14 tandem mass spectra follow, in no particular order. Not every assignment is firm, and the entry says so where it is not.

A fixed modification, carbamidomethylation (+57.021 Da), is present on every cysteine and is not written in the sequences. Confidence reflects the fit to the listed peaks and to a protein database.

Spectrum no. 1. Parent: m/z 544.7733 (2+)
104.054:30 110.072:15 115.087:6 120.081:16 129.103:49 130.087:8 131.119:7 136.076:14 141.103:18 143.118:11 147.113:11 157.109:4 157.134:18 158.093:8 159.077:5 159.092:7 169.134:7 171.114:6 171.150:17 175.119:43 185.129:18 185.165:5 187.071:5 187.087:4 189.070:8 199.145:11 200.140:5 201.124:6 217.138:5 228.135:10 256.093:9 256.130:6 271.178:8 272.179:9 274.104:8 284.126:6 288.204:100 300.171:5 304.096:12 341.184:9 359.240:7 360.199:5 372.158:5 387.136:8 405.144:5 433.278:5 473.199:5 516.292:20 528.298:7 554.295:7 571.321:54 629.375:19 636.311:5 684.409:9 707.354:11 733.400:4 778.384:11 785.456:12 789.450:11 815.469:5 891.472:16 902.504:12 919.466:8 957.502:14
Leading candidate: MGDTLPADIR
Estimated confidence: very high
Modified residues: none
Molecular formula: C45H77N13O16S
Theoretical neutral mass: 1087.5332 Da
Mass error: -1.1 ppm
Explained intensity: 42%
Bond coverage: 7 of 9
Measured neutral mass: 1087.532 Da
Order not shown by the fragments: P6-D8
Ions assigned: M immonium at 104.054, y1-H2O at 157.109, y1-NH3 at 158.093, y1 at 175.119, b2 at 189.070, internal GDT-H2O at 256.093, y2-NH3 at 271.178, internal GDT at 274.104, internal PAD at 284.126, y2 at 288.204, b3 at 304.096, b4-H2O at 387.136, b4 at 405.144, y5-NH3 at 554.295, y5 at 571.321, y6 at 684.409, y7 at 785.456, y9 at 957.502

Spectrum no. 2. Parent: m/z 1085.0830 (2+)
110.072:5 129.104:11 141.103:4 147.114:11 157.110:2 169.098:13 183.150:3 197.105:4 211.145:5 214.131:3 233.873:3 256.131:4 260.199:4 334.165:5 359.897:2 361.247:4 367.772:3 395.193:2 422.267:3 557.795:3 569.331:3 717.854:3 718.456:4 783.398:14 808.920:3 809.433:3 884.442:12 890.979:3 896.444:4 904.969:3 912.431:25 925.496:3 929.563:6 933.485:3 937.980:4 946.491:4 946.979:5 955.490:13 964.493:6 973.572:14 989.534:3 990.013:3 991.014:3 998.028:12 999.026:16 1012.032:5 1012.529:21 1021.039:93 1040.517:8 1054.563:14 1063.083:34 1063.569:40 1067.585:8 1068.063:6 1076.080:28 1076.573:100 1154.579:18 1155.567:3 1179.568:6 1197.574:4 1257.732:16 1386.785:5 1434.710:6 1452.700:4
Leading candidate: RGHVFGEEQRPGTPLFTIK
Estimated confidence: high
Modified residues: none
Molecular formula: C98H153N29O27
Theoretical neutral mass: 2168.1491 Da
Mass error: +1.1 ppm
Explained intensity: 49%
Bond coverage: 8 of 18
Measured neutral mass: 2168.151 Da
Order not shown by the fragments: R1-G2, H3-E7, Q9-R10, P11-T13, P14-F16
Ions assigned: H immonium at 110.072, y1-H2O at 129.104, y1 at 147.114, internal PL-CO at 183.150, b2-NH3 at 197.105, internal PL at 211.145, b2 at 214.131, internal PGT at 256.131, y2 at 260.199, b3-NH3 at 334.165, y3 at 361.247, b13-NH3(2+) at 717.854, y6 at 718.456, b7 at 783.398, a8 at 884.442, b16-NH3(2+) at 896.444, b16(2+) at 904.969, b8 at 912.431, b17-H2O(2+) at 946.491, b17-NH3(2+) at 946.979, b17(2+) at 955.490, y9 at 973.572, y18-H2O(2+) at 998.028, b18(2+) at 1012.032, parent-H2O(2+) at 1076.080, parent-NH3(2+) at 1076.573, b10-NH3 at 1179.568, y11 at 1257.732, y12 at 1386.785, b13-NH3 at 1434.710

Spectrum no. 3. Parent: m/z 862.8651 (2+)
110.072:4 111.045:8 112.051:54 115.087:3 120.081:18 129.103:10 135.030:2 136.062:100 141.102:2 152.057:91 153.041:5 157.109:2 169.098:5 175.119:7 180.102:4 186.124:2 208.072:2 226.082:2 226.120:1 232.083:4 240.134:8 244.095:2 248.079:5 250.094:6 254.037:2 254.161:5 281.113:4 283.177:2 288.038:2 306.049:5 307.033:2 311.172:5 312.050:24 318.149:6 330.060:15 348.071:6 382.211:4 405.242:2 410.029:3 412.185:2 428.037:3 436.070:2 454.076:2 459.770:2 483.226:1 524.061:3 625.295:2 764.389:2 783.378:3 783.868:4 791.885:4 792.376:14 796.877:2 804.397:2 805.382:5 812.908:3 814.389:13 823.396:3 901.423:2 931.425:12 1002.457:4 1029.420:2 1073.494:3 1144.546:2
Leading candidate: DGAPAAAAAPSGGGGSSS[Phospho]TR
Estimated confidence: very low
Alternatives: DGAPAAAAAPSGGGGSS[Phospho]STR [very low]; DGAPAAAAAPSGGGGS[Phospho]SSTR [very low]; DGAPAAAAAPSGGGGSSST[Phospho]R [very low]
The peaks do not settle the modification site.
Measured neutral mass: 1723.716 Da
Ions assigned (first sequence): y1-H2O at 157.109, y1 at 175.119, b3-H2O at 226.082, b3 at 244.095, b5 at 412.185, b6 at 483.226, b8 at 625.295, y11-H3PO4 at 931.425, y12-H3PO4 at 1002.457, y11 at 1029.420, y13-H3PO4 at 1073.494, y14-H3PO4 at 1144.546

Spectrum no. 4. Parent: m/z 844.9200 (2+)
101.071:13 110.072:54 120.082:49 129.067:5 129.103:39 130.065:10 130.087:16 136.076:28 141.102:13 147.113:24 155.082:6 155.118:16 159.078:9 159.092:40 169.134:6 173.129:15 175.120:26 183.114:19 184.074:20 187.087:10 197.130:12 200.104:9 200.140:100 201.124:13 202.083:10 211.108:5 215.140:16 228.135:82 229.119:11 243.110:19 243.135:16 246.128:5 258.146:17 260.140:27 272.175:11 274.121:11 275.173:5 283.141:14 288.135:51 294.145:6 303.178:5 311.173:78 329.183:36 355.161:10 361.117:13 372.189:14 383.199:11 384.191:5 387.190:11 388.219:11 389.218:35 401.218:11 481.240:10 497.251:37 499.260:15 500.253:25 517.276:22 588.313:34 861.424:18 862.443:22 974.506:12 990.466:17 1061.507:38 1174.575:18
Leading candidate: NITWIAECIAQNQK
Estimated confidence: very high
Modified residues: only the fixed ones
Molecular formula: C73H117N21O23S
Theoretical neutral mass: 1687.8352 Da
Mass error: -5.8 ppm
Explained intensity: 66%
Bond coverage: 11 of 13
Measured neutral mass: 1687.825 Da
Order not shown by the fragments: N1-I2, C8-I9
Ions assigned: Q immonium at 101.071, y1-H2O at 129.103, y1-NH3 at 130.087, y1 at 147.113, W immonium at 159.092, internal IT-H2O at 197.130, internal AQ at 200.104, a2 at 200.140, b2-NH3 at 211.108, internal IT at 215.140, b2 at 228.135, internal QN at 243.110, internal CI-CO at 246.128, y2-NH3 at 258.146, internal TW-CO at 260.140, internal CI at 274.121, y2 at 275.173, internal TW at 288.135, b3-H2O at 311.173, b3 at 329.183, internal AEC at 361.117, y3-NH3 at 372.189, y3 at 389.218, internal ITW at 401.218, b4-H2O at 497.251, y4-H2O at 499.260, y4-NH3 at 500.253, y4 at 517.276, y5 at 588.313, y7 at 861.424, y8 at 990.466, y9 at 1061.507, y10 at 1174.575

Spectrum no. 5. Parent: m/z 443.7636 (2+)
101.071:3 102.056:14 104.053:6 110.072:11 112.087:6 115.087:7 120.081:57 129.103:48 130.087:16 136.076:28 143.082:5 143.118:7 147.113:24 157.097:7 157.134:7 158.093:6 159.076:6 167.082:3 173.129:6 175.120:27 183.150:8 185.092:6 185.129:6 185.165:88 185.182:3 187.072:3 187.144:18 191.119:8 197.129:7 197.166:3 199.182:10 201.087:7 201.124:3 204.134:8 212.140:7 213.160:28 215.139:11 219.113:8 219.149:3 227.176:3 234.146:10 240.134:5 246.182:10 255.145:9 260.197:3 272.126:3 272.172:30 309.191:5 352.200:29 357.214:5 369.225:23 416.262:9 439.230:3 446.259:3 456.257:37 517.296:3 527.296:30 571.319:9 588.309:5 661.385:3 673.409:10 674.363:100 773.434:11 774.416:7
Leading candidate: IVFASPPR
Estimated confidence: high
Modified residues: none
Molecular formula: C42H67N11O10
Theoretical neutral mass: 885.5072 Da
Mass error: +6.1 ppm
Explained intensity: 58%
Bond coverage: 7 of 7
Measured neutral mass: 885.513 Da
Order not shown by the fragments: none
Ions assigned: R-NH3 immonium at 112.087, F immonium at 120.081, internal SP-CO at 157.097, y1-NH3 at 158.093, internal AS at 159.076, internal SP-H2O at 167.082, y1 at 175.120, internal SP at 185.092, a2 at 185.165, internal FA-CO at 191.119, b2 at 213.160, internal FA at 219.113, y2-NH3 at 255.145, y2 at 272.172, y3-NH3 at 352.200, y3 at 369.225, y4-NH3 at 439.230, y4 at 456.257, y5 at 527.296, y6 at 674.363, y7 at 773.434

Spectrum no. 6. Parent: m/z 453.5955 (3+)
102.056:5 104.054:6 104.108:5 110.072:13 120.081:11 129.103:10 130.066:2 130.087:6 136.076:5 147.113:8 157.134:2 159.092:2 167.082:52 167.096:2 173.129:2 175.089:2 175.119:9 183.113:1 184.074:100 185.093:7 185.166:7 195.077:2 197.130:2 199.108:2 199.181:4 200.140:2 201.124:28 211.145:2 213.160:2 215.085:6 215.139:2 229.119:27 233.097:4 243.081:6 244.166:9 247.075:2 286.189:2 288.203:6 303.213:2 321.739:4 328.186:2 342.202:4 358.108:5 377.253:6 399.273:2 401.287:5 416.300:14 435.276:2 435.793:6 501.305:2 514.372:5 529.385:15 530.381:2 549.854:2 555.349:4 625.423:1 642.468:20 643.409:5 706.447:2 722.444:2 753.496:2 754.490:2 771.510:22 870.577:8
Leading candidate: EMDLVELIIRK
Estimated confidence: very high
Modified residues: none
Molecular formula: C60H107N15O18S
Theoretical neutral mass: 1357.7639 Da
Mass error: +0.5 ppm
Explained intensity: 32%
Bond coverage: 8 of 10
Measured neutral mass: 1357.765 Da
Order not shown by the fragments: E1-M2, D3-L4
Ions assigned: a1 at 102.056, M immonium at 104.054, y1-H2O at 129.103, y1-NH3 at 130.087, y1 at 147.113, y3-NH3(2+) at 200.140, a2 at 233.097, b2-H2O at 243.081, y2-NH3 at 286.189, y2 at 303.213, y5(2+) at 321.739, internal DLV at 328.186, internal LVE at 342.202, b3-H2O at 358.108, y6-H2O(2+) at 377.253, y3-NH3 at 399.273, y3 at 416.300, y7(2+) at 435.793, y4 at 529.385, y9(2+) at 549.854, y5 at 642.468, y6-H2O at 753.496, y6-NH3 at 754.490, y6 at 771.510, y7 at 870.577

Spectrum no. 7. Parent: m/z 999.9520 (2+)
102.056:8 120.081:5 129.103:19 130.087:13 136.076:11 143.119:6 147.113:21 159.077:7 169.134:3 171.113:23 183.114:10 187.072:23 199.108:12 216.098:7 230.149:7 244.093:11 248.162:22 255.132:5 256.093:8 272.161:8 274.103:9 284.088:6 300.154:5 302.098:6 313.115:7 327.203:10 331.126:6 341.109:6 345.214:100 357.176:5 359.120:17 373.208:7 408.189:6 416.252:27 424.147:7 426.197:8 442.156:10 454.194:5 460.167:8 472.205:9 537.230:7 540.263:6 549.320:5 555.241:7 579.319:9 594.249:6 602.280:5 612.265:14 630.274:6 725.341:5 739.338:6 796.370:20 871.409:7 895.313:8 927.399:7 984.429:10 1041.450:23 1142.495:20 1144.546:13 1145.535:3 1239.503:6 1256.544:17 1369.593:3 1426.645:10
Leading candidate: IGEGDTGLNTGGMGCYAPTK
Estimated confidence: very high
Modified residues: only the fixed ones
Molecular formula: C82H131N23O31S2
Theoretical neutral mass: 1997.8823 Da
Mass error: +3.6 ppm
Explained intensity: 80%
Bond coverage: 18 of 19
Measured neutral mass: 1997.889 Da
Order not shown by the fragments: I1-G2
Ions assigned: E immonium at 102.056, y1-H2O at 129.103, y1-NH3 at 130.087, Y immonium at 136.076, a2 at 143.119, y1 at 147.113, internal TG at 159.077, b2 at 171.113, internal GE at 187.072, internal PT at 199.108, internal NT at 216.098, y2-H2O at 230.149, internal GEG at 244.093, y2 at 248.162, internal GDT-H2O at 256.093, a3 at 272.161, internal GDT at 274.103, internal EGD-H2O at 284.088, b3 at 300.154, internal EGD at 302.098, y3-H2O at 327.203, internal GDTG at 331.126, y3 at 345.214, b4 at 357.176, internal GEGD at 359.120, y4 at 416.252, b5-H2O at 454.194, b5 at 472.205, b6-H2O at 555.241, y5 at 579.319, a7 at 602.280, b7-H2O at 612.265, b7 at 630.274, b8-H2O at 725.341, y6 at 739.338, y7 at 796.370, y8 at 927.399, y9 at 984.429, y10 at 1041.450, y11 at 1142.495, y12-NH3 at 1239.503, y12 at 1256.544, y14 at 1426.645

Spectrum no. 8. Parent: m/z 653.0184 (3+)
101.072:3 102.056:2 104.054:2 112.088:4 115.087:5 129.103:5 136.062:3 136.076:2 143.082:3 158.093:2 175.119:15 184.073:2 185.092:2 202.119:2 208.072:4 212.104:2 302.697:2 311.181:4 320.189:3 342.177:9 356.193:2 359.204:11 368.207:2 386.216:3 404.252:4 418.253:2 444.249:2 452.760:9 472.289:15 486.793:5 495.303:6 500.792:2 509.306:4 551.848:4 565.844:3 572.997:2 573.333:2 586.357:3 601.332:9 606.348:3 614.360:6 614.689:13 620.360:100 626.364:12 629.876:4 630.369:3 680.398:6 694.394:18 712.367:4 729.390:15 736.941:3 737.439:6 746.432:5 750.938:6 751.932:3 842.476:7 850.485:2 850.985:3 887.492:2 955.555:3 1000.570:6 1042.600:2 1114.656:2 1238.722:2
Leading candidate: AAS[Phospho]RPRPVSLIQEIPSR
Estimated confidence: low
Alternatives: AASRPRPVS[Phospho]LIQEIPSR [low]
The peaks do not settle the modification site.
Measured neutral mass: 1956.033 Da
Ions assigned (first sequence): Q immonium at 101.072, E immonium at 102.056, R-NH3 immonium at 112.088, a2 at 115.087, b2 at 143.082, y1-NH3 at 158.093, y1 at 175.119, internal PS at 185.092, b3-H3PO4 at 212.104, b6-H3PO4(2+) at 311.181, y3-NH3 at 342.177, y6-H2O(2+) at 356.193, y3 at 359.204, b4-H3PO4 at 368.207, b9-H3PO4(2+) at 452.760, y4 at 472.289, b10-H3PO4(2+) at 509.306, b11-H3PO4(2+) at 565.844, y5 at 601.332, parent-H3PO4(3+) at 620.360, b12-H3PO4(2+) at 629.876, b13-H3PO4(2+) at 694.394, y6-NH3 at 712.367, y6 at 729.390, y13-H2O(2+) at 737.439, y13(2+) at 746.432, b14-H3PO4(2+) at 750.938, y7 at 842.476, y8 at 955.555, y9 at 1042.600, y11 at 1238.722

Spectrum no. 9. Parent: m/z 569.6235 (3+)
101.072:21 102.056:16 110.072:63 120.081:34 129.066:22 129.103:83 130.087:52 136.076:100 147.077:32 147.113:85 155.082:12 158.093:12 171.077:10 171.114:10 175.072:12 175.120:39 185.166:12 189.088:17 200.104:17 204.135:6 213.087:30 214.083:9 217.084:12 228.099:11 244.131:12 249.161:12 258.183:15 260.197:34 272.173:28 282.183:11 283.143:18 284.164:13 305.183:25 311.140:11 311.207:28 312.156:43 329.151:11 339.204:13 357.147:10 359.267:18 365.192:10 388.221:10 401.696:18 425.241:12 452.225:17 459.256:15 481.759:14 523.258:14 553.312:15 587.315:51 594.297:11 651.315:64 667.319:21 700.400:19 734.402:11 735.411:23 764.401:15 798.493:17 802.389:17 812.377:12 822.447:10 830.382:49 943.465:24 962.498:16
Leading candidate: GVAHSTGGYLLGAAM[Oxidation]TGK
Estimated confidence: very high
Modified residues: oxidation on M15
Molecular formula: C73H119N21O24S
Theoretical neutral mass: 1705.8458 Da
Mass error: +1.7 ppm
Explained intensity: 57%
Bond coverage: 11 of 17
Measured neutral mass: 1705.849 Da
Order not shown by the fragments: G1-H4, T6-G8, A14-M15
Ions assigned: internal GA-CO at 101.072, H immonium at 110.072, internal GA at 129.066, a2 at 129.103, y1-NH3 at 130.087, Y immonium at 136.076, y1 at 147.113, internal ST-H2O at 171.077, internal VA at 171.114, internal ST at 189.088, internal GAA at 200.104, y2 at 204.135, y3 at 305.183, b4 at 365.192, y4-CH4SO at 388.221, b5 at 452.225, y5-CH4SO at 459.256, y5 at 523.258, y7-CH4SO at 587.315, y6 at 594.297, y7 at 651.315, b8 at 667.319, y8-CH4SO at 700.400, y8 at 764.401, a9 at 802.389, b9-H2O at 812.377, b9 at 830.382, b10 at 943.465

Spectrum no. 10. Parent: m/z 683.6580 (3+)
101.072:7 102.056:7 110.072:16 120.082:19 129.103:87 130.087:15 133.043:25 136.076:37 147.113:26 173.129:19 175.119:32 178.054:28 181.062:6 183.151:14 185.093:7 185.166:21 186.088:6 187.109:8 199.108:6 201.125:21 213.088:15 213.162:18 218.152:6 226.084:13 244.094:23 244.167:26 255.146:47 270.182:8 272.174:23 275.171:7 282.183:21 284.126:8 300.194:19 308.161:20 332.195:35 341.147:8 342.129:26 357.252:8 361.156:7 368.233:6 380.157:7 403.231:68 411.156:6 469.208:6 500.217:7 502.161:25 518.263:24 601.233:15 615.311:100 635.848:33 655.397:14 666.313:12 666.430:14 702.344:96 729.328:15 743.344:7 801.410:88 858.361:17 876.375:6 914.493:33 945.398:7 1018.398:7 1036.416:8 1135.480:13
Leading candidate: ENYKPEDCVIVSPDAGGAK
Estimated confidence: very high
Modified residues: only the fixed ones
Molecular formula: C87H137N23O32S
Theoretical neutral mass: 2047.9521 Da
Mass error: +0.0 ppm
Explained intensity: 72%
Bond coverage: 13 of 18
Measured neutral mass: 2047.952 Da
Order not shown by the fragments: E1-N2, Y3-D7
Ions assigned: a1 at 102.056, y1-H2O at 129.103, y1-NH3 at 130.087, C(cam) immonium at 133.043, Y immonium at 136.076, y1 at 147.113, internal SP at 185.093, internal VI-CO at 185.166, internal AGG at 186.088, internal VS at 187.109, y2-NH3 at 201.125, internal PD at 213.088, internal VI at 213.162, y2 at 218.152, b2-H2O at 226.084, b2 at 244.094, y3 at 275.171, internal IVS-H2O at 282.183, internal PDA at 284.126, internal IVS at 300.194, y7(2+) at 308.161, y4 at 332.195, internal PDAG at 341.147, internal PED at 342.129, y5 at 403.231, internal PDAGGA at 469.208, internal PEDC at 502.161, y6 at 518.263, internal PEDCV at 601.233, y7 at 615.311, y8 at 702.344, b6-H2O at 743.344, y9 at 801.410, b7-H2O at 858.361, b7 at 876.375, y10 at 914.493, b8-H2O at 1018.398, b8 at 1036.416, b9 at 1135.480

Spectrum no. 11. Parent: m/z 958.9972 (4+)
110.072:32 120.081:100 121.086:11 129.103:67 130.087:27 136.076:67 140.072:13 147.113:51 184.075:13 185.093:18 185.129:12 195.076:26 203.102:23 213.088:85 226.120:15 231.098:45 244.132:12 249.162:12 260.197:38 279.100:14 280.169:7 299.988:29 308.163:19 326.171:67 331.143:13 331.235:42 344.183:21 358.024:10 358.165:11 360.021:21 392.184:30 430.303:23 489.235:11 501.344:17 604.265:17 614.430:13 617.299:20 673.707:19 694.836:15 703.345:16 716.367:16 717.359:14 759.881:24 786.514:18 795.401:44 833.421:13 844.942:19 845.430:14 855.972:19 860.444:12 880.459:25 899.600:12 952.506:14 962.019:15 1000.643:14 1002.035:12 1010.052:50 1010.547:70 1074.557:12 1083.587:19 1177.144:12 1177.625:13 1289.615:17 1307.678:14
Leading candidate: ETLYDLEDKINFSVFPGHQGGPHNHTITALAVALK
Estimated confidence: high
Modified residues: none
Molecular formula: C174H266N46O52
Theoretical neutral mass: 3831.9584 Da
Mass error: +0.3 ppm
Explained intensity: 68%
Bond coverage: 13 of 34
Measured neutral mass: 3831.960 Da
Order not shown by the fragments: E1-T2, Y4-V14, P16-H25, T28-A29
Ions assigned: H immonium at 110.072, F immonium at 120.081, F immonium isotope at 121.086, y1-H2O at 129.103, y1-NH3 at 130.087, Y immonium at 136.076, y1 at 147.113, internal AL at 185.129, a2 at 203.102, b2-H2O at 213.088, b2 at 231.098, internal DK at 244.132, y2 at 260.197, internal YD at 279.100, b3-H2O at 326.171, y3 at 331.235, b3 at 344.183, internal DLE at 358.165, internal LYD at 392.184, y4 at 430.303, b4-H2O at 489.235, y5 at 501.344, b5-H2O at 604.265, y6 at 614.430, y20(3+) at 673.707, b6-H2O at 717.359, y8 at 786.514, y17-NH3(2+) at 855.972, y9 at 899.600, y19-H2O(2+) at 952.506, y10 at 1000.643, y20(2+) at 1010.052, y20(2+) isotope at 1010.547, y21(2+) at 1083.587

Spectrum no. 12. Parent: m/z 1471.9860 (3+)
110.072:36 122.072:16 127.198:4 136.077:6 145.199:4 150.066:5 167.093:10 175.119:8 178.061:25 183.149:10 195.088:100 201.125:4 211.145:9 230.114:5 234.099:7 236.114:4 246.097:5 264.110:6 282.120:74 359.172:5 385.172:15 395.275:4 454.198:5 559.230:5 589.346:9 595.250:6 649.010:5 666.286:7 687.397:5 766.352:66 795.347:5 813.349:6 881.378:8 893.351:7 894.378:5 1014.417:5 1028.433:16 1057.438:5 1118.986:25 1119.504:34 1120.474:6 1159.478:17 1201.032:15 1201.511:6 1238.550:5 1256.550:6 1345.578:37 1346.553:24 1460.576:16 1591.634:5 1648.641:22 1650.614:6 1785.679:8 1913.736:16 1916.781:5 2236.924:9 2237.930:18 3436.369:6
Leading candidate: GHSPSEAFNETVEEATQSLYPLIGAHGMDWMFDACSTTAR
Estimated confidence: high
Modified residues: only the fixed ones
Molecular formula: C190H281N51O65S3
Theoretical neutral mass: 4412.9413 Da
Mass error: -1.2 ppm
Explained intensity: 70%
Bond coverage: 18 of 39
Measured neutral mass: 4412.936 Da
Order not shown by the fragments: G1-H2, P4-E6, N9-V12, E13-Y20, P21-I23, G24-A25, A34-A39
Ions assigned: H immonium at 110.072, Y immonium at 136.077, a2 at 167.093, y1 at 175.119, internal PL-CO at 183.149, b2 at 195.088, internal PL at 211.145, internal TQ at 230.114, b3-H2O at 264.110, b3 at 282.120, internal PSEA at 385.172, internal PLIGAH at 589.346, b6 at 595.250, b7 at 666.286, y7 at 766.352, b8-H2O at 795.347, b8 at 813.349, y8 at 881.378, y15(2+) at 893.351, y9 at 1028.433, y20(2+) at 1118.986, y10 at 1159.478, b12-H2O at 1238.550, b12 at 1256.550, y11 at 1345.578, y12 at 1460.576, y13 at 1591.634, y14 at 1648.641, y15 at 1785.679, y17 at 1913.736

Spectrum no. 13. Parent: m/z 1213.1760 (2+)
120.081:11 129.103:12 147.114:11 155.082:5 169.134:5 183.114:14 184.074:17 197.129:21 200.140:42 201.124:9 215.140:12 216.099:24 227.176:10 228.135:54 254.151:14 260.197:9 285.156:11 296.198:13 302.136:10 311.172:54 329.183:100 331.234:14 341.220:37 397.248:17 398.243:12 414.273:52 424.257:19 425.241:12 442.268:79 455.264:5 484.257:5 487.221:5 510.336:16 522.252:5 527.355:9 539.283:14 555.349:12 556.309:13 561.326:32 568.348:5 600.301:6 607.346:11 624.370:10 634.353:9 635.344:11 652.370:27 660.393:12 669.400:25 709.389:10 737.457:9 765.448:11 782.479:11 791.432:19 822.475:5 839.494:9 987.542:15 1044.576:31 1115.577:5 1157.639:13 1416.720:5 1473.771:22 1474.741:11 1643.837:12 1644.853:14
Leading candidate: LTNIINIGIGGSDLGPVMVTEALK
Estimated confidence: very high
Modified residues: none
Molecular formula: C107H185N27O34S
Theoretical neutral mass: 2424.3298 Da
Mass error: +3.2 ppm
Explained intensity: 82%
Bond coverage: 18 of 23
Measured neutral mass: 2424.337 Da
Order not shown by the fragments: L1-T2, G11-D13, P16-V17, T20-E21
Ions assigned: y1-H2O at 129.103, y1 at 147.114, internal GP at 155.082, internal VT-H2O at 183.114, b2-H2O at 197.129, internal NI-CO at 200.140, internal VT at 201.124, b2 at 215.140, internal TN at 216.099, internal II at 227.176, internal NI at 228.135, internal GPV at 254.151, y2 at 260.197, internal NIG at 285.156, internal TEA at 302.136, b3-H2O at 311.172, b3 at 329.183, y3 at 331.234, internal NII at 341.220, internal INIG at 398.243, a4 at 414.273, b4-H2O at 424.257, b4-NH3 at 425.241, b4 at 442.268, internal NIIN at 455.264, a5 at 527.355, b5 at 555.349, y5 at 561.326, b6-NH3 at 652.370, y6 at 660.393, b6 at 669.400, b7-NH3 at 765.448, b7 at 782.479, y7 at 791.432, b8-NH3 at 822.475, b8 at 839.494, y9 at 987.542, y10 at 1044.576, y11 at 1157.639, y14 at 1416.720, y15 at 1473.771, y17 at 1643.837, y17 isotope at 1644.853

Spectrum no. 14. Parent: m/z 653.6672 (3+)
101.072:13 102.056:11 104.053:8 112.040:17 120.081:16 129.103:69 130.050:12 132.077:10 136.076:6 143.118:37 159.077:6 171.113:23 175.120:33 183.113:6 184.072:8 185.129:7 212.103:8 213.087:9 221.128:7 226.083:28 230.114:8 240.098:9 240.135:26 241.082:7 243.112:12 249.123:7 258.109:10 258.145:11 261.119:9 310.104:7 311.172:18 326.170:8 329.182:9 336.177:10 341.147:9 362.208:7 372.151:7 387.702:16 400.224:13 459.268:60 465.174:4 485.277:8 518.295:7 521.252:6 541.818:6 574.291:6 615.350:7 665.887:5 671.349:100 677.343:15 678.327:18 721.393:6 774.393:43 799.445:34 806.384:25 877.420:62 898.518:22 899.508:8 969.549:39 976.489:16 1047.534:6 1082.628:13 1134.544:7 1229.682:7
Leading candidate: [Acetyl]-SNQEQTFIAVKPDGVQR
Estimated confidence: very high
Modified residues: acetylation on the N-terminus
Molecular formula: C84H135N25O29
Theoretical neutral mass: 1957.9858 Da
Mass error: -3.1 ppm
Explained intensity: 55%
Bond coverage: 12 of 16
Measured neutral mass: 1957.980 Da
Order not shown by the fragments: N2-Q3, E4-Q5, G14-Q16
Ions assigned: Q immonium at 101.072, a1 at 102.056, F immonium at 120.081, b1 at 130.050, internal AV-CO at 143.118, internal AV at 171.113, y1 at 175.120, internal IA at 185.129, internal QT-H2O at 212.103, internal PD at 213.087, internal TF-CO at 221.128, b2-H2O at 226.083, internal QT at 230.114, internal QE-H2O at 240.098, internal TF at 249.123, internal QE at 258.109, y6(2+) at 336.177, internal TFI at 362.208, b3 at 372.151, y7(2+) at 400.224, y4 at 459.268, y9(2+) at 485.277, y10(2+) at 541.818, y5 at 574.291, y11(2+) at 615.350, y12(2+) at 665.887, y6 at 671.349, y13-NH3(2+) at 721.393, y7 at 799.445, y8 at 898.518, y9 at 969.549, y10 at 1082.628, y11 at 1229.682

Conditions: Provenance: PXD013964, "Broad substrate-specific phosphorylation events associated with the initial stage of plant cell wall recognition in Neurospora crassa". In terms of species, the sample is from Neurospora crassa. For digestion, trypsin was used. Instrument used: Q Exactive.